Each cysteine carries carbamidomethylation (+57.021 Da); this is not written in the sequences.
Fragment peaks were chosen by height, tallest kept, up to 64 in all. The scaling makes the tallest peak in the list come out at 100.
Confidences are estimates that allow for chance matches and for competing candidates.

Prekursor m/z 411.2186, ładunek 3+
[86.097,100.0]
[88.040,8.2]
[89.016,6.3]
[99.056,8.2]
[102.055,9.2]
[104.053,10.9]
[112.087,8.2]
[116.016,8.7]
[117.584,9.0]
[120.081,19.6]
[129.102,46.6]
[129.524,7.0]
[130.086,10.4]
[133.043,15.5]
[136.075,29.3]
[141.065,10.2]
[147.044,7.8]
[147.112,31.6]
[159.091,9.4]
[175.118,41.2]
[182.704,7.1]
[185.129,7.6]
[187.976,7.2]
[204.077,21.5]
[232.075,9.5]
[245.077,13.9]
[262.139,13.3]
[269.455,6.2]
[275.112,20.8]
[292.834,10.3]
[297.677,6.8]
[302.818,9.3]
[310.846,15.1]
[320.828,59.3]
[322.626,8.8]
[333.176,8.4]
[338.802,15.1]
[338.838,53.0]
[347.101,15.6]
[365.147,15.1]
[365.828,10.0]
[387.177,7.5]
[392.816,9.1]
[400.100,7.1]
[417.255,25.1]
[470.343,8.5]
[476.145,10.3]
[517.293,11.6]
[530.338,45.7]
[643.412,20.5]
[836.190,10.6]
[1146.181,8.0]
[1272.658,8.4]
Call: CADELILNKR
Estimated confidence: 0.99
Modified residues: only the fixed ones
Molecular formula: C51H90N16O17S
Matched intensity: 37%
Bonds covered: 7 of 9
Fragment ions: 175.118 = y1, 417.255 = y3, 530.338 = y4, 643.412 = y5, 232.075 = b2, 347.101 = b3, 476.145 = b4, 133.043 = a1, 204.077 = a2, 86.097 = Imm-L/I, 88.040 = Imm-D, 102.055 = Imm-E, 112.087 = Imm-R-NH3

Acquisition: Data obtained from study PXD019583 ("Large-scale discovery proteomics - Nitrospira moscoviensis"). Organism of origin: Nitrospira moscoviensis. Recorded for this sample: run type: fraction series; strain: M-1; genome: NZ_CP011801.1; material: cells; medium: NOB mineral salts medium with nitrite; setting: membrane bioreactor, steady state; extract: soluble protein fraction, high pH reversed-phase fractionated; fraction: high pH fraction 8. Digestion was done with trypsin. These spectra were measured on Q Exactive.